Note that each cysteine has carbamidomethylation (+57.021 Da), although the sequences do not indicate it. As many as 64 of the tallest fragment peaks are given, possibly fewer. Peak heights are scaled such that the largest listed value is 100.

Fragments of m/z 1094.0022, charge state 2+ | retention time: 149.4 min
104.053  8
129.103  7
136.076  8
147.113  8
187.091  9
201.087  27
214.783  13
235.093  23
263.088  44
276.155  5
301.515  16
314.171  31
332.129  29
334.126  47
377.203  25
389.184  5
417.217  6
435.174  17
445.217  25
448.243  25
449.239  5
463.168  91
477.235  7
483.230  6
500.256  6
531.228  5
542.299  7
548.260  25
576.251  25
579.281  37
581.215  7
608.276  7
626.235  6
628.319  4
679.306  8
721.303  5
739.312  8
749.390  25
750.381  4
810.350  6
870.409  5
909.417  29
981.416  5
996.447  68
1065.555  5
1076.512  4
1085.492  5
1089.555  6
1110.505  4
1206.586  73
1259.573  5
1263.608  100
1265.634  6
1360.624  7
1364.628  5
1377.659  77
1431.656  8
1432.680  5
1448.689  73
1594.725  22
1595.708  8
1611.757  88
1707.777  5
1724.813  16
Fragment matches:
y1 +K	147.113
y2 +E	276.155
y3 +T	377.203
y4 +A	448.243
y5 +M	579.281
y7 +GI	749.390
y8 +C	909.417
y9 +S	996.447
y11 +PI	1206.586
y12 +G	1263.608
y13 +N	1377.659
y14 +A	1448.689
y15 +Y	1611.757
b2 +MM	263.088
b3 +A	334.126
b4 +E	463.168
b5 +I	576.251
b6 +Y	739.312
b7 +A	810.350
b9 +NG	981.416
y1-H2O	129.103
y13-NH3	1360.624
y14-NH3	1431.656
y15-NH3	1594.725
b6-H2O	721.303
a2	235.093
a4	435.174
a5	548.260
precursor-NH3²⁺	1085.492
int AE	201.087
int AEI	314.171
int MAE	332.129
int IMAT	417.217
int AEIY	477.235
immonium M	104.053
immonium Y	136.076
Sequences that fit:
1. MMAEIYANGPISCGIMATEK | 99%
Elemental formula: C92H151N23O30S4 | Matched intensity: 84% | Bond coverage: 16 of 19 | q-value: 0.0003

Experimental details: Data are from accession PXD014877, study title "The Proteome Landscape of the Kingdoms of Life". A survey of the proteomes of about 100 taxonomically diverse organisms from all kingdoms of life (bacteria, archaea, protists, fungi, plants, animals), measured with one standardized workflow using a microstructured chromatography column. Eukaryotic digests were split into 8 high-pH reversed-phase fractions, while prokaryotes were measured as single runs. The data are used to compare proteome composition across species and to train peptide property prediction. Experimental condition: organism: Gallus gallus; fraction: high-pH fraction 7. Digestion of the proteins employed trypsin. Run on Q Exactive, fragmented with HCD.